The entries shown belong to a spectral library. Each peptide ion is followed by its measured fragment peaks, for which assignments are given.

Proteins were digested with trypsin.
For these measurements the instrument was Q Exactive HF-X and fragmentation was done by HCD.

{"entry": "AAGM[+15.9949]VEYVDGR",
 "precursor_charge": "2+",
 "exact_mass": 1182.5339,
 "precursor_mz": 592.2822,
 "peak_mz": [110.073, 115.088, 124.041, 129.104, 130.089, 141.068, 143.083, 147.115, 175.121, 188.040, 198.126, 200.105, 201.126, 205.067, 216.137, 219.119, 226.121, 229.121, 232.143, 244.132, 255.148, 262.143, 276.104, 283.145, 304.099, 304.136, 312.104, 329.223, 332.113, 347.142, 347.176, 373.175, 374.179, 375.175, 382.212, 391.186, 392.192, 418.218, 445.197, 446.198, 446.243, 461.225, 462.253, 478.221, 479.223, 489.246, 494.254, 511.257, 524.763, 548.292, 560.281, 574.302, 575.236, 609.307, 720.338, 738.351, 837.420, 853.386, 854.389, 939.435, 966.469, 967.476, 977.481, 1041.481],
 "intensity": [4, 22, 14, 82, 7, 4, 20, 17, 6, 14, 7, 34, 9, 39, 28, 7, 8, 6, 78, 9, 16, 36, 12, 5, 8, 10, 8, 8, 5, 27, 14, 11, 14, 6, 7, 10, 13, 9, 6, 12, 15, 7, 6, 12, 31, 12, 6, 7, 7, 7, 23, 17, 6, 67, 11, 100, 85, 13, 22, 4, 15, 34, 14, 14],
 "ion": ["", "a2+", "", "", "", "", "b2+", "", "y1+", "", "", "b3+", "int VE-CO", "int GM[+15.9949]", "", "", "", "int VE", "y2+", "", "", "", "int AGM[+15.9949]", "b4-CH4SO+", "", "int GM[+15.9949]V", "", "", "", "b4+", "", "", "", "int AGM[+15.9949]V", "b5-CH4SO+", "", "", "", "", "", "y4+", "", "", "", "", "", "", "b6-CH4SO+", "", "", "precursor-CH4SO++", "", "", "y5+", "y6-H2O+", "y6+", "y7+", "", "", "", "", "", "y9-CH4SO+", "y9+"]}
ID confidence: very high

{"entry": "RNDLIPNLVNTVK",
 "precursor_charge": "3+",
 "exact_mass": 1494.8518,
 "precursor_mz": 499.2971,
 "peak_mz": [115.088, 120.082, 129.104, 130.088, 136.077, 141.104, 147.115, 157.136, 167.083, 171.115, 173.131, 175.122, 184.111, 185.131, 193.100, 212.106, 221.095, 223.110, 228.138, 236.141, 242.153, 246.184, 278.157, 280.170, 297.160, 315.169, 325.191, 329.154, 347.234, 369.155, 379.239, 386.183, 406.753, 424.263, 434.256, 442.769, 444.253, 461.279, 471.272, 472.290, 481.231, 482.244, 494.233, 538.303, 560.348, 571.367, 584.360, 604.314, 607.320, 612.354, 621.344, 622.332, 639.354, 664.342, 673.434, 699.417, 770.449, 777.428, 787.477, 798.449, 812.510, 823.452, 867.507, 884.531],
 "intensity": [3, 13, 10, 8, 20, 3, 17, 6, 5, 4, 3, 3, 5, 8, 30, 37, 13, 3, 3, 4, 5, 6, 11, 4, 4, 4, 16, 3, 6, 3, 9, 100, 14, 8, 14, 52, 3, 21, 6, 11, 3, 3, 6, 4, 28, 6, 35, 4, 5, 88, 6, 4, 3, 37, 23, 10, 6, 15, 29, 3, 6, 11, 10, 53],
 "ion": ["", "", "y1-H2O+", "y1-NH3+", "", "", "y1+", "", "", "", "", "", "int PN-CO", "", "", "int PN", "", "", "int NL", "", "", "y2+", "", "", "int VNT-H2O", "int VNT", "int IPN", "", "y3+", "b3-NH3+", "", "b3+", "", "int PNLV", "y8-NH3++", "y8++", "y4-NH3+", "y4+", "", "", "", "b4-NH3+", "", "int PNLVN", "y5+", "", "a5+", "", "", "b5+", "", "", "int PNLVNT", "", "y6+", "", "y7-NH3+", "", "y7+", "", "", "b7+", "y8-NH3+", "y8+"]}
ID confidence: very high